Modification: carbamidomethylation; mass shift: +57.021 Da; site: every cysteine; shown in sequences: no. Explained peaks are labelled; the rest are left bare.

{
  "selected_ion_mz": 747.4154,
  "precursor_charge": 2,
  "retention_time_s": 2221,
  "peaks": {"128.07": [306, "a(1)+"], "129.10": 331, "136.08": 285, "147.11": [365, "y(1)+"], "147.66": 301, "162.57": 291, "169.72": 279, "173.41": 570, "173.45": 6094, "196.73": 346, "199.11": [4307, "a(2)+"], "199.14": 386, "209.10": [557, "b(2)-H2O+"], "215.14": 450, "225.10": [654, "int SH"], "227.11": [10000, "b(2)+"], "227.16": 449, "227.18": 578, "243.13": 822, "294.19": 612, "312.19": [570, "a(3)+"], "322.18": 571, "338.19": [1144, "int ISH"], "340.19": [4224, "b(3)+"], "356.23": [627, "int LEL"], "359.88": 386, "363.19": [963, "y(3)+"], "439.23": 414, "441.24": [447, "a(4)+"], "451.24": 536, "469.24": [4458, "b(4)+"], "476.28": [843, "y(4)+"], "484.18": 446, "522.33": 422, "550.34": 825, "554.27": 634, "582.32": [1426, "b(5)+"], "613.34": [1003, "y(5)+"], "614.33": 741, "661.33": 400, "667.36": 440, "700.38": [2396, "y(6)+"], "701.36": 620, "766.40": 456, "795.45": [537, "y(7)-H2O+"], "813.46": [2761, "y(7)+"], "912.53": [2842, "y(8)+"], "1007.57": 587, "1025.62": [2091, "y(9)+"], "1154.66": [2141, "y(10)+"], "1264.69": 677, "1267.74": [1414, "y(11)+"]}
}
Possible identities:
- [Delta:H(2)C(2)]-EALELVISHLTDK - good
Theoretical neutral mass: 1492.8137 Da | Precursor mass error: +1.7 ppm | Intensity explained: 70% | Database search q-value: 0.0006 | Observed mass: 1492.816 Da | Order not fixed by the main ion series: E1-A2, T11-D12

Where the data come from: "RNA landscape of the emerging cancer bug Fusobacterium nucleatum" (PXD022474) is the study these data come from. The analysed material came from Fusobacterium nucleatum subsp. nucleatum ATCC 23726. The sample: strain: ATCC 23726. Cleaved with trypsin. How were the spectra acquired? On Orbitrap Fusion, using HCD.